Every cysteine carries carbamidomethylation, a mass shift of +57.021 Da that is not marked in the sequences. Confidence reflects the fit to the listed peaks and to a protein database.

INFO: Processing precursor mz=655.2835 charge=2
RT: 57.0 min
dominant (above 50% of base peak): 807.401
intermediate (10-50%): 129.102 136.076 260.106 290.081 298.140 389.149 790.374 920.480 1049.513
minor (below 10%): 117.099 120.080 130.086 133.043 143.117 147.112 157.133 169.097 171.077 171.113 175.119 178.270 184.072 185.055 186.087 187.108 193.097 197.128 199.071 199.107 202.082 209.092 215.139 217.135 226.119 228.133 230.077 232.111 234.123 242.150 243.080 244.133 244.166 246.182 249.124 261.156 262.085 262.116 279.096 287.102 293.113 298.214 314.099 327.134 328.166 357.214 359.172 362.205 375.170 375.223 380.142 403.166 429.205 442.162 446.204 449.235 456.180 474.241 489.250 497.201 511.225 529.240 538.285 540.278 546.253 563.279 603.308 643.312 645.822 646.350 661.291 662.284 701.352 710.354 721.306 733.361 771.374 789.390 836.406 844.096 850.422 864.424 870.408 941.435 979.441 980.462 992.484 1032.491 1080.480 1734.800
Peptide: NDTDYYYEVK, 0.90
Mods: none
Calculated monoisotopic mass: 1308.5510 Da
Mass error: +1.1 ppm
Cleavages seen: 8 of 9
Precursor neutral mass: 1308.552 Da
Stretches of unproven order: N1-D2
Fragment annotation: 147.112 (y1 +K), 246.182 (y2 +V), 375.223 (y3 +E), 538.285 (y4 +Y), 701.352 (y5 +Y), 864.424 (y6 +Y), 979.441 (y7 +D), 1080.480 (y8 +T), 230.077 (b2 +ND), 129.102 (y1-18), 130.086 (y1-17), 357.214 (y3-18), 314.099 (b3-17), 202.082 (a2), 136.076 (Y immonium)
Likely also present: VCEIPFNSTNK [z=2] - 260.106 (b2), 261.156 (y2), 362.205 (y3), 389.149 (b3), 449.235 (y4), 563.279 (y5), 807.401 (y7), 920.480 (y8)

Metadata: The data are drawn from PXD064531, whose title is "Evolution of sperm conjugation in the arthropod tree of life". Sample conditions: organism: Cuerna striata; material: spermatostyles (pooled from several males); extract: SDS-PAGE gel slice, in-gel tryptic digest; fraction: gel slice 2. Proteolytic enzyme: trypsin. Tandem mass spectra were obtained on Orbitrap Fusion Lumos.